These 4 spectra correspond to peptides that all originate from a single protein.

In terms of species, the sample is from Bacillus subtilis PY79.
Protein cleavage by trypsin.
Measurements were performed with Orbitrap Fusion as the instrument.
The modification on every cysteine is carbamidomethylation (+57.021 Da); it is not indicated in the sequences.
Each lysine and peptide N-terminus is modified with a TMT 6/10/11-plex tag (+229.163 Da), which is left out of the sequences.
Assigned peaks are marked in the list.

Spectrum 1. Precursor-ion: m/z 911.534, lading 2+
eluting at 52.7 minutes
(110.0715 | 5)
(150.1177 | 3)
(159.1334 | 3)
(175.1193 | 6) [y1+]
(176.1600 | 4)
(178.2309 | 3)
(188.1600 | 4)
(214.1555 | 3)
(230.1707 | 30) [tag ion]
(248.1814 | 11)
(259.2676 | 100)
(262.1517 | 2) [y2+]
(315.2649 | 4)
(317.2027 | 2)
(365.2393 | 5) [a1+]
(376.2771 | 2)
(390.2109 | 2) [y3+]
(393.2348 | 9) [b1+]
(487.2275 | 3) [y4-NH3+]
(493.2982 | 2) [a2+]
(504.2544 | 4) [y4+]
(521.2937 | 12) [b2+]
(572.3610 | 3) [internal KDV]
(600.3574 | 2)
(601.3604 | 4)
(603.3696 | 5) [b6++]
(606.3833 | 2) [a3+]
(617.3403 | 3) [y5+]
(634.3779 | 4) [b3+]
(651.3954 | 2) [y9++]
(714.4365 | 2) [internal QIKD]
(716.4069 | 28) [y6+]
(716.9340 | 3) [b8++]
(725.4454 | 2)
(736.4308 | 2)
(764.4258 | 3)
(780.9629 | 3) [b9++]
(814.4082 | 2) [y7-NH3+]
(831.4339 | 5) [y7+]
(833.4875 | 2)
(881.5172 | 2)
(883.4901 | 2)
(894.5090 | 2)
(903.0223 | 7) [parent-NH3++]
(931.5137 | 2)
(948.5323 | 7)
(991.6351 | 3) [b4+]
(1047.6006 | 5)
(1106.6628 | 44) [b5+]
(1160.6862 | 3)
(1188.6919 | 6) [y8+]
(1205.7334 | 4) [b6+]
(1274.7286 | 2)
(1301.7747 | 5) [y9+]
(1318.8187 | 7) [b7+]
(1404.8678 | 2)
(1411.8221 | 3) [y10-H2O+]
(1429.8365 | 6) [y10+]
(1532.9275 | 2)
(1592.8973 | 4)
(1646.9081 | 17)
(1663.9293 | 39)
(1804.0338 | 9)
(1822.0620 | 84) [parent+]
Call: YQIKDVINQSR
Estimated probability: 0.99
Could also be: none in contention

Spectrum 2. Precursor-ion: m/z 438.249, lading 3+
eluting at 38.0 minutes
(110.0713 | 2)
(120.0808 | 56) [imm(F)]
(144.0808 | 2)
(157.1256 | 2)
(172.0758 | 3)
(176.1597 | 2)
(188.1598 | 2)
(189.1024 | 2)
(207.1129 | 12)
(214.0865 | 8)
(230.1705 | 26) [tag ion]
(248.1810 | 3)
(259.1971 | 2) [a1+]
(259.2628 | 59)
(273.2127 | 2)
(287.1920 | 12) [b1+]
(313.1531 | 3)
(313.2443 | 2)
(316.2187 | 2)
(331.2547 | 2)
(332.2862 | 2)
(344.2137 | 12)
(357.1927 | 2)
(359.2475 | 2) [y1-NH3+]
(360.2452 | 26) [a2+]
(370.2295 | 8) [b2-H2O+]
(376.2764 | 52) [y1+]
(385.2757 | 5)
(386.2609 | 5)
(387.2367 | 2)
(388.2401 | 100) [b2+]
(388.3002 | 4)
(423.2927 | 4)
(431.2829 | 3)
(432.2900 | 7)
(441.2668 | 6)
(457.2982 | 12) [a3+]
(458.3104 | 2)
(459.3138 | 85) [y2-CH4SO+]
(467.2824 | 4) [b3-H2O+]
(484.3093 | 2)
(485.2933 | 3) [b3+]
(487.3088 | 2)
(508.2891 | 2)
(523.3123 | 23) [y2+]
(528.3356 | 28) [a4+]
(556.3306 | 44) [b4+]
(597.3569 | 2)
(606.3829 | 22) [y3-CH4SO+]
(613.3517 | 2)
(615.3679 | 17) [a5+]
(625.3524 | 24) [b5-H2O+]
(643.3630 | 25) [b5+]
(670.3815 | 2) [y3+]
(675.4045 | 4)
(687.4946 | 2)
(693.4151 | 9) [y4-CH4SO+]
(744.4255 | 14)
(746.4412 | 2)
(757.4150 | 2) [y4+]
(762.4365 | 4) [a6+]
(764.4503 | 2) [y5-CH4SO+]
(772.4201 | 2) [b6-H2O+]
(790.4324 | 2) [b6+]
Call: GTPASFM[Oxidation]K
Estimated probability: 0.99
Could also be: none in contention

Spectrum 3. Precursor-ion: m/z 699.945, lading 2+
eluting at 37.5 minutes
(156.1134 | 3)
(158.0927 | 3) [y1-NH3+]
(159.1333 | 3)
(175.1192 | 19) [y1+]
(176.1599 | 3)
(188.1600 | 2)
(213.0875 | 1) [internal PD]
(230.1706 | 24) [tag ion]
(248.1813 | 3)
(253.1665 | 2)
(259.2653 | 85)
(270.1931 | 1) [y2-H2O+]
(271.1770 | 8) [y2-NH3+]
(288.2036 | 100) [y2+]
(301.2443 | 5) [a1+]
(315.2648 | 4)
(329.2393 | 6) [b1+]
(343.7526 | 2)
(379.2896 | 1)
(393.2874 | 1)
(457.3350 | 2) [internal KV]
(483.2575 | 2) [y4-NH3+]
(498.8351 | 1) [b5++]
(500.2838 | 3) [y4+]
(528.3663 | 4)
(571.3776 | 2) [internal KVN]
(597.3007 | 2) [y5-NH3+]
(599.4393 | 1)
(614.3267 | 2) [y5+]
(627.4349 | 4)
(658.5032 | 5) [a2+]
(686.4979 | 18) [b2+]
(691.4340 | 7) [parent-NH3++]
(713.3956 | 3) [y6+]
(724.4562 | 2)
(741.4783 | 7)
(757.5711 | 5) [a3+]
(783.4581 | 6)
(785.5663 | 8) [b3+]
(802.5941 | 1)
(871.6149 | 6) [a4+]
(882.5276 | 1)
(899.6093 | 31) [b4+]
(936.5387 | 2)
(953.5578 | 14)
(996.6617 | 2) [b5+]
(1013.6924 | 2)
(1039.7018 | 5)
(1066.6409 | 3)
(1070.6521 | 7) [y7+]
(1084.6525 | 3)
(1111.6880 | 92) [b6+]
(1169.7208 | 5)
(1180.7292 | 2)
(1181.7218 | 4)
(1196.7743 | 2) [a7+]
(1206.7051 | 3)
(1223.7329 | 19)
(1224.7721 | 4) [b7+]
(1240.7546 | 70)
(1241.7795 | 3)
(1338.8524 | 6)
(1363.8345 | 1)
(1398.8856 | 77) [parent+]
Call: VKVNPDLR
Estimated probability: 0.99
Could also be: none in contention

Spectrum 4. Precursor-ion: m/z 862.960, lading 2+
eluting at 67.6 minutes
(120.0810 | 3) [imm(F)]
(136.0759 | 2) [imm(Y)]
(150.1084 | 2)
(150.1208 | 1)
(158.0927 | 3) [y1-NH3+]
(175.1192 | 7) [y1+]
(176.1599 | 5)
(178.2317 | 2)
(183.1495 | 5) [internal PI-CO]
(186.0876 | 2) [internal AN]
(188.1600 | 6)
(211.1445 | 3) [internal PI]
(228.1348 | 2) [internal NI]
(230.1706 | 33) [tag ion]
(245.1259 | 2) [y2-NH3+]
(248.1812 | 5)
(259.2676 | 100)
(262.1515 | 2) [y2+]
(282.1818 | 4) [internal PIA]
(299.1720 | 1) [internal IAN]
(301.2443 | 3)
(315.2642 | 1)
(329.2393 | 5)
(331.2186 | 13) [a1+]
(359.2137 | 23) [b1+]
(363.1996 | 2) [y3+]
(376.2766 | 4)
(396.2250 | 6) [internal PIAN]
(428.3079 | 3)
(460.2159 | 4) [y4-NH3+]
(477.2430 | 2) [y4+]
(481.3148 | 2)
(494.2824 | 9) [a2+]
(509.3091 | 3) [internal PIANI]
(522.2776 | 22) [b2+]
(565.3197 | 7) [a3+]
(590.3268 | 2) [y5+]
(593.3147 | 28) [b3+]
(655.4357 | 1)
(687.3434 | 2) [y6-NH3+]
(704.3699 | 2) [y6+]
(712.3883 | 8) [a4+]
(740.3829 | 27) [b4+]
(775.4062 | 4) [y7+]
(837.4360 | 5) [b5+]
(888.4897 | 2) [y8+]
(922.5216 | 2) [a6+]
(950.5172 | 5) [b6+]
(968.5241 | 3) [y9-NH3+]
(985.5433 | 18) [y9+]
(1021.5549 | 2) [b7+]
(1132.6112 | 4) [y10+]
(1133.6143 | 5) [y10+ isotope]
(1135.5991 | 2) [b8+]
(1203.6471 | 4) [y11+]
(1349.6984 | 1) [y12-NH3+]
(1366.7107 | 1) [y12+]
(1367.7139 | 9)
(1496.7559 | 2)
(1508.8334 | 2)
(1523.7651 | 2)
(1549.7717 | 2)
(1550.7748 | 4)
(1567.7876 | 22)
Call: EYAFPIANINTSR
Estimated probability: 0.99
Could also be: none in contention

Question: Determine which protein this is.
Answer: NADH dehydrogenase-like protein YumB (yumB, O05267).

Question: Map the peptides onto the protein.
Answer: YQIKDVINQSR (65-75), EYAFPIANINTSR (123-135), VKVNPDLR (284-291), GTPASFMK (373-380).

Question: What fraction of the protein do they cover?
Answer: 40 out of 406 residues (10%).